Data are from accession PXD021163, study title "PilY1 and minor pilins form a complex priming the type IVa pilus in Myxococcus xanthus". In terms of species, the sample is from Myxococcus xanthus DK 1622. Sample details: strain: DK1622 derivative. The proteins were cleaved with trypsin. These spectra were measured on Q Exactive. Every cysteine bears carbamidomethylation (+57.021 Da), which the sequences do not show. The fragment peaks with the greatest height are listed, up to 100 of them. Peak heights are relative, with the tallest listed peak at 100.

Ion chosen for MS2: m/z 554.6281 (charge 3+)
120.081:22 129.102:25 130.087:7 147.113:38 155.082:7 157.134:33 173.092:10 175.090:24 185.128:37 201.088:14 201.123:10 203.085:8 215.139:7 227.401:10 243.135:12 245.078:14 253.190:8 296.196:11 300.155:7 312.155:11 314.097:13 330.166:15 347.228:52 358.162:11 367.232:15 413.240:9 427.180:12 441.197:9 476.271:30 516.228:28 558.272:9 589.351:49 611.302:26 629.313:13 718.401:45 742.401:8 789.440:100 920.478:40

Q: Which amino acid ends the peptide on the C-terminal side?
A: Lysine, written K.

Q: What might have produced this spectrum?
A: LAIDESLMAELESIK (99%)

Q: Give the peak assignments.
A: y1-H2O 129.102 | y1-NH3 130.087 | y1 147.113 | a2 157.134 | int AE-CO 173.092 | int MA-CO 175.090 | b2 185.128 | int AE 201.088 | int SL 201.123 | int MA 203.085 | int EL-CO 215.139 | int EL 243.135 | int DE 245.078 | int AID 300.155 | int ESL-H2O 312.155 | int ESL 330.166 | y3 347.228 | int IDE 358.162 | b4 413.240 | y4 476.271 | y5 589.351 | b6-H2O 611.302 | b6 629.313 | y6 718.401 | b7 742.401 | y7 789.440 | y8 920.478

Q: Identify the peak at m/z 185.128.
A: Peak m/z 185.128 -> b2: the first 2 residues (LA), charge 1+.

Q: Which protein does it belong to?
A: Signal recognition particle protein (ffh, Q1D2W0), residues 204 to 218.

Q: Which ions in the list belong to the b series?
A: b2, b4, b6 and b7.

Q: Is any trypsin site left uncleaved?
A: No site was missed.